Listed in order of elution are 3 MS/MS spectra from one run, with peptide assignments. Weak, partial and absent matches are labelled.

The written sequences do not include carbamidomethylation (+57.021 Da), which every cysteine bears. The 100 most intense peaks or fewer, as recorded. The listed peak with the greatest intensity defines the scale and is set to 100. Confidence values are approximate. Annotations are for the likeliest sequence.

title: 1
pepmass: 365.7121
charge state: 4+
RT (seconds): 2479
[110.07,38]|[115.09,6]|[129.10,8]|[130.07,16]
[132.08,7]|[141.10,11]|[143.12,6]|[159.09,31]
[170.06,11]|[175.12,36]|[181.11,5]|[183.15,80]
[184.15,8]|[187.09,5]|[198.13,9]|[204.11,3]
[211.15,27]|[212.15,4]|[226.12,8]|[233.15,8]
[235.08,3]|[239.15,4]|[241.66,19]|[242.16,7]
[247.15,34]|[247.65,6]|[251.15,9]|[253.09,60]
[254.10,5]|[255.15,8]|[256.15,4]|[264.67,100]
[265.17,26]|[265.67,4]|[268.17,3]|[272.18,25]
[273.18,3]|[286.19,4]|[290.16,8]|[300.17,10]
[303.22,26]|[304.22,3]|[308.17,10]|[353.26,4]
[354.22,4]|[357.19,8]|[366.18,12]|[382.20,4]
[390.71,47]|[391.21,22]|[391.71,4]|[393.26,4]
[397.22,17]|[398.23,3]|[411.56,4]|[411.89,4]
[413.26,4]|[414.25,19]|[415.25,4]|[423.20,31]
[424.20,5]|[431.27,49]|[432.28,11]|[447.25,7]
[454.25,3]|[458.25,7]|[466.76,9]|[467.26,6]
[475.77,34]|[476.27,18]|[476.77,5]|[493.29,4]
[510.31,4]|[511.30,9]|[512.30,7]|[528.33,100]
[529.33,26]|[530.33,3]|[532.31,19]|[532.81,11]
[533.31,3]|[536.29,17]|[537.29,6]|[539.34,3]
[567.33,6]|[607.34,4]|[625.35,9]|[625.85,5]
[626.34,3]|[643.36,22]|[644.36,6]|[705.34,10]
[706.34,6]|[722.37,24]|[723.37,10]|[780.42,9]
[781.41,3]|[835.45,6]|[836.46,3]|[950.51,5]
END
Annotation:
m/z 175.12: y1+ +R
m/z 303.22: y2+ +K
m/z 431.27: y3+ +Q
m/z 528.33: y4+ +P
m/z 264.67: y4++
m/z 643.36: y5+ +D
m/z 780.42: y6+ +H
m/z 390.71: y6++
m/z 447.25: y7++ +L
m/z 475.77: y8++ +G
m/z 532.31: y9++ +I
m/z 625.35: y10++ +W
m/z 211.15: b2+ +PI
m/z 397.22: b3+ +W
m/z 510.31: b4+ +I
m/z 567.33: b5+ +G
m/z 466.76: b8++ +LHD
m/z 286.19: y2-NH3+
m/z 413.26: y3-H2O+
m/z 414.25: y3-NH3+
m/z 511.30: y4-NH3+
m/z 382.20: y6-NH3++
m/z 183.15: a2+
m/z 226.12: int PQ
m/z 251.15: int LH
m/z 253.09: int HD
m/z 272.18: int IW-CO
m/z 300.17: int IW
m/z 308.17: int GLH
m/z 354.22: int PQK
m/z 357.19: int WIG
m/z 366.18: int LHD
m/z 423.20: int GLHD
m/z 110.07: Imm-H
m/z 159.09: Imm-W
m/z 184.15: a2+ isotope
m/z 212.15: b2+ isotope
m/z 254.10: int HD isotope
m/z 265.17: y4++ isotope
m/z 265.67: y4++ 2nd isotope
m/z 273.18: int IW-CO isotope
m/z 304.22: y2+ isotope
m/z 391.21: y6++ isotope
m/z 391.71: y6++ 2nd isotope
m/z 398.23: b3+ isotope
m/z 415.25: y3-NH3+ isotope
m/z 424.20: int GLHD isotope
m/z 432.28: y3+ isotope
m/z 467.26: b8++ isotope
m/z 476.27: y8++ isotope
m/z 476.77: y8++ 2nd isotope
m/z 529.33: y4+ isotope
m/z 530.33: y4+ 2nd isotope
m/z 532.81: y9++ isotope
m/z 533.31: y9++ 2nd isotope
m/z 625.85: y10++ isotope
m/z 644.36: y5+ isotope
Top candidate: PIWIGLHDPQKR (confidence 0.99)
Protein: Regenerating islet-derived protein 4 (REG4, Q9BYZ8)
Protein's organism: Homo sapiens

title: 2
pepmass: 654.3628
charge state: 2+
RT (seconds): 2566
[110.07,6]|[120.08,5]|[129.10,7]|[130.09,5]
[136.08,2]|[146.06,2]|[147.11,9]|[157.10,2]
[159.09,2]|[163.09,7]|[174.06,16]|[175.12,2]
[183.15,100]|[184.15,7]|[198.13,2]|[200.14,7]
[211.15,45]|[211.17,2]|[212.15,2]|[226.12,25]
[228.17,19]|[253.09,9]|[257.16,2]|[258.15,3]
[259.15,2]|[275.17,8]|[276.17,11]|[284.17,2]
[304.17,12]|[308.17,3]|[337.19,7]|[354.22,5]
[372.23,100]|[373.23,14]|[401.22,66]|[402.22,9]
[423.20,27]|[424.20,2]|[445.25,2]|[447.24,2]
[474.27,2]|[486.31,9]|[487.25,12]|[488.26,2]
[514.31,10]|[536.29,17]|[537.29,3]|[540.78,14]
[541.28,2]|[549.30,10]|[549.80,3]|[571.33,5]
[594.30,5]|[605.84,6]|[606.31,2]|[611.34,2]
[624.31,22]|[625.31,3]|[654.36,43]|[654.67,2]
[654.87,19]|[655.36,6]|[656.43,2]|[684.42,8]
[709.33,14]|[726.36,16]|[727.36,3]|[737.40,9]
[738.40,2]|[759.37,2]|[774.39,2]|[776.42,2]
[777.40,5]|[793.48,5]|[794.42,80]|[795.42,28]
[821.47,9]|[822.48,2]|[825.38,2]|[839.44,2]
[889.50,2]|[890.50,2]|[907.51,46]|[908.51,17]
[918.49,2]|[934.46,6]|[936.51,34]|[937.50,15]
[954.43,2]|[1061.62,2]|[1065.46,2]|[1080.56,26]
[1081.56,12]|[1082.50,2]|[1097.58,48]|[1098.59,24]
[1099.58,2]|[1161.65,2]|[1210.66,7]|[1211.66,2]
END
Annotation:
m/z 147.11: y1+ +K
m/z 129.10: y1-H2O+
m/z 130.09: y1-NH3+
m/z 304.17: y5-NH3++
m/z 890.50: y8-NH3+
m/z 110.07: Imm-H
m/z 159.09: Imm-W
Top candidate: N(+0.98)VWIGLHDPKK (confidence 0.45)

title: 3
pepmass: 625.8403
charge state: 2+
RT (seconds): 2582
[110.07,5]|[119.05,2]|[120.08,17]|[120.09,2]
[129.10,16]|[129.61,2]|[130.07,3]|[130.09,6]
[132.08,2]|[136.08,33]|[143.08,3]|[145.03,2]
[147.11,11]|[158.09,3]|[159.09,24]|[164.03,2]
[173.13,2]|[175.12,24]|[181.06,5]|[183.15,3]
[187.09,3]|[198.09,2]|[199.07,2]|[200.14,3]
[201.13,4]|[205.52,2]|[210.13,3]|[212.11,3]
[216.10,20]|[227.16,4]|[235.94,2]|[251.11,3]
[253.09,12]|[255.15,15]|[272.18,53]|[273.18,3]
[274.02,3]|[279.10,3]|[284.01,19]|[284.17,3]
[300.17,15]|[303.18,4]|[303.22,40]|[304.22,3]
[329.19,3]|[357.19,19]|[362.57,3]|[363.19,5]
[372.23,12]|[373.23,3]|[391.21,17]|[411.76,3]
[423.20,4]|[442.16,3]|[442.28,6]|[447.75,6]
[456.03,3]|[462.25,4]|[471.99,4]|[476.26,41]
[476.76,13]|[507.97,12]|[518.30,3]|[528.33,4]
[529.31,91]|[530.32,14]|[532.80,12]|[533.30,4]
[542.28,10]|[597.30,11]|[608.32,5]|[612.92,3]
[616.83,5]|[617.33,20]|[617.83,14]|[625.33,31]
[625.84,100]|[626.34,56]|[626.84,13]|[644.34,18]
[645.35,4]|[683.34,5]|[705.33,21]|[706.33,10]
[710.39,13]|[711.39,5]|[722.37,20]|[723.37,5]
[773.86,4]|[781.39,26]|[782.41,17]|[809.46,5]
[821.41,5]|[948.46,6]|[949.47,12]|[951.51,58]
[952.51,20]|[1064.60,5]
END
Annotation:
m/z 175.12: y1+ +R
m/z 303.22: y2+ +K
m/z 529.31: y4+ +PQ(+0.98)
m/z 644.34: y5+ +D
m/z 781.39: y6+ +H
m/z 391.21: y6++
m/z 447.75: y7++ +L
m/z 951.51: y8+ +G
m/z 476.26: y8++
m/z 1064.60: y9+ +I
m/z 532.80: y9++
m/z 300.17: b2+ +WI
m/z 357.19: b3+ +G
m/z 722.37: b6+ +LHD
m/z 948.46: b8+ +PQ(+0.98)
m/z 158.09: y1-NH3+
m/z 272.18: a2+
m/z 616.83: p-H2O++
m/z 617.33: p-NH3++
m/z 625.84: p++
m/z 253.09: int HD
m/z 423.20: int GLHD
m/z 110.07: Imm-H
m/z 159.09: Imm-W
m/z 273.18: a2+ isotope
m/z 304.22: y2+ isotope
m/z 476.76: y8++ isotope
m/z 530.32: y4+ isotope
m/z 533.30: y9++ isotope
m/z 626.34: p++ isotope
m/z 626.84: p++ 2nd isotope
m/z 645.35: y5+ isotope
m/z 723.37: b6+ isotope
m/z 952.51: y8+ isotope
Top candidate: WIGLHDPQ(+0.98)KR (confidence 0.99)
Protein: Regenerating islet-derived protein 4 (REG4, Q9BYZ8)
Protein's organism: Homo sapiens

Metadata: The sample was taken from Homo sapiens. Peptide fragmentation: HCD.